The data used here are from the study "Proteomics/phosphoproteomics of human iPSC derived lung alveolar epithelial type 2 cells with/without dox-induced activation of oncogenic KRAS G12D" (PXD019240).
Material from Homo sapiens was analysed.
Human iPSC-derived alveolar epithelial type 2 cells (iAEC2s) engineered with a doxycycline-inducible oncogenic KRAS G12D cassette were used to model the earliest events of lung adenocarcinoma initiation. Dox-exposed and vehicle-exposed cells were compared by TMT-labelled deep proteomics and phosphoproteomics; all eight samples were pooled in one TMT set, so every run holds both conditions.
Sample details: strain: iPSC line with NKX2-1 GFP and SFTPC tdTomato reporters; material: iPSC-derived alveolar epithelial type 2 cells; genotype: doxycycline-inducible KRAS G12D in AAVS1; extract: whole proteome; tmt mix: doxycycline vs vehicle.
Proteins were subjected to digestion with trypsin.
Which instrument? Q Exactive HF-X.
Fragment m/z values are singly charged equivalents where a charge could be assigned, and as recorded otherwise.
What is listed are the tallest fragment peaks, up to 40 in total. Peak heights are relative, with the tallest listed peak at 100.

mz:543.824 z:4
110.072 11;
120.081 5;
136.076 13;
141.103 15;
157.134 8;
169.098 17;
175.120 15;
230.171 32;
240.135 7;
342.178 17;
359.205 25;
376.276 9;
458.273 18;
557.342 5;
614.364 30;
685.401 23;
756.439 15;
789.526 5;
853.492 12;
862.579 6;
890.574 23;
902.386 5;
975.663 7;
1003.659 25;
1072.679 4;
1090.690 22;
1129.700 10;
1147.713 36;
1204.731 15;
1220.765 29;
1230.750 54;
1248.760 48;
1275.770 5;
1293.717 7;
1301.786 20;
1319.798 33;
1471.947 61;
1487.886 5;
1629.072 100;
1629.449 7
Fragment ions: 141.103 (internal-AP-CO), 169.098 (internal-AP), 175.120 (y1), 230.171 (tag ion), 240.135 (internal-APA), 342.178 (y3-NH3), 359.205 (y3), 458.273 (y4), 557.342 (y5), 614.364 (y6), 685.401 (y7), 756.439 (y8), 789.526 (b3), 853.492 (y9), 862.579 (a4), 890.574 (b4), 975.663 (a5), 1003.659 (b5), 1072.679 (b6-H2O), 1090.690 (b6), 1129.700 (b7-H2O), 1147.713 (b7), 1220.765 (a8), 1230.750 (b8-H2O), 1248.760 (b8), 1301.786 (b9-H2O), 1319.798 (b9), 1487.886 (b11)
Top hit: (tmt)-K(tmt)TTTLSGTAPAAGVVPSR
How sure: secure
Formula: C89[13C]8H168N24[15N]2O29
Calculated monoisotopic mass: 2171.2680 Da
Matched intensity: 69%
Bonds covered: 14 of 17
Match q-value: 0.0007
Precursor neutral mass: 2171.267 Da
Order not shown by the fragments: K1-T3, P16-S17